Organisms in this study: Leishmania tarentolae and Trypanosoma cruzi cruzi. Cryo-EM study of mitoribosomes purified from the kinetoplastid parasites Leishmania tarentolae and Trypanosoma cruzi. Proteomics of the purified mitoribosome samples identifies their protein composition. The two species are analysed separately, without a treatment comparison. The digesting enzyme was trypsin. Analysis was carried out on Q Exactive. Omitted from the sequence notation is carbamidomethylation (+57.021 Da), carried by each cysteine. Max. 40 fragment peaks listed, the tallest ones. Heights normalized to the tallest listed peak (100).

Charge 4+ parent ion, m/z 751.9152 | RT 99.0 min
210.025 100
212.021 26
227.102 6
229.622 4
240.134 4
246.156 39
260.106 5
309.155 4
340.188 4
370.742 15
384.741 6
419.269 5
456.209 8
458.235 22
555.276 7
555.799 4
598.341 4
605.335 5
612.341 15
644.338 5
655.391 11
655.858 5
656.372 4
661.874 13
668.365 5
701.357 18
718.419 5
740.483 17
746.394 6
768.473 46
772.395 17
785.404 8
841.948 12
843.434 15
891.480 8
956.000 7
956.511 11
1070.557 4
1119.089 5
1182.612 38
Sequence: IRDKAAIPTQEVLMQKPELAAGSVPN[Deamidated]AR, 99%
Chemical formula: C130H222N38O41S
Calculated monoisotopic mass: 3003.6175 Da
Precursor mass error: +4.7 ppm
Share of listed intensity explained: 68%
Backbone bonds with an ion: 16 of 27
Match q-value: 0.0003
Neutral mass: 3003.632 Da
Stretches of unproven order: I1-A6, T9-Q10, M14-Q15, P17-E18, S23-V24, P25-N26, A27-R28
Peaks accounted for: internal-PE = 227.102 | y4++ = 229.622 | y2+ = 246.156 | internal-MQ = 260.106 | internal-PEL = 340.188 | b7++ = 384.741 | internal-PTQE = 456.209 | y4+ = 458.235 | internal-PTQEV = 555.276 | b11++ = 612.341 | y6+ = 644.338 | b6+ = 655.391 | y13++ = 655.858 | b12++ = 661.874 | internal-PTQEVL = 668.365 | y7+ = 701.357 | b13++ = 718.419 | a7+ = 740.483 | y21+++ = 746.394 | b7+ = 768.473 | y8+ = 772.395 | y15++ = 785.404 | y16++ = 841.948 | y9+ = 843.434 | y17++ = 891.480 | y18++ = 956.000 | y10+ = 956.511 | y20++ = 1070.557 | y21++ = 1119.089 | y12+ = 1182.612